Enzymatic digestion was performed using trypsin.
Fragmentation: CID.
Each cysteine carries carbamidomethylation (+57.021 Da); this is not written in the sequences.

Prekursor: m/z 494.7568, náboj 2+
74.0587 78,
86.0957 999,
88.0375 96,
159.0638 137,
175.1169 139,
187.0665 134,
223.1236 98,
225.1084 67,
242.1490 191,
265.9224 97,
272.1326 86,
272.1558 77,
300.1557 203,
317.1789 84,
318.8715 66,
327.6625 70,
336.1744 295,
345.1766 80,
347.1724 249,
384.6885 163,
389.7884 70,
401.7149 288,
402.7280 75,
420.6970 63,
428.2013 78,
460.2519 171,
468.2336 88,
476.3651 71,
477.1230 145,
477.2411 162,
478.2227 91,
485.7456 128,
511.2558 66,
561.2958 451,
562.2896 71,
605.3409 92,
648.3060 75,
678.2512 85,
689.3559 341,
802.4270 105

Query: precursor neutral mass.
The expression (m/z − 1.00728) × 2 evaluates to 987.499 Da.

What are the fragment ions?
175.1169 y1+; 347.1724 y3+; 460.2519 y4+; 561.2958 y5+; 689.3559 y6+; 345.1766 y6++; 802.4270 y7+; 300.1557 b3+; 272.1326 y2-H2O+; 336.1744 y6-H2O++; 511.2558 b5-H2O+; 272.1558 a3+; 485.7456 p-H2O++; 242.1490 int(IQ); 74.0587 imm(T); 86.0957 imm(L/I); 88.0375 imm(D)

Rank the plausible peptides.
ADIQTLGDR (confident, 99%)

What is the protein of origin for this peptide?
SDR family oxidoreductase (yusZ4, I3R2E7), residues 38 to 46.

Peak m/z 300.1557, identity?
The signal at m/z 300.1557 corresponds to b3+, namely the first 3 residues (ADI), charge 1+.

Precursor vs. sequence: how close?
We calculate m/z 494.7565, so the error is +0.5 ppm.

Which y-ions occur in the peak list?
y1, y3, y4, y5, y6 and y7.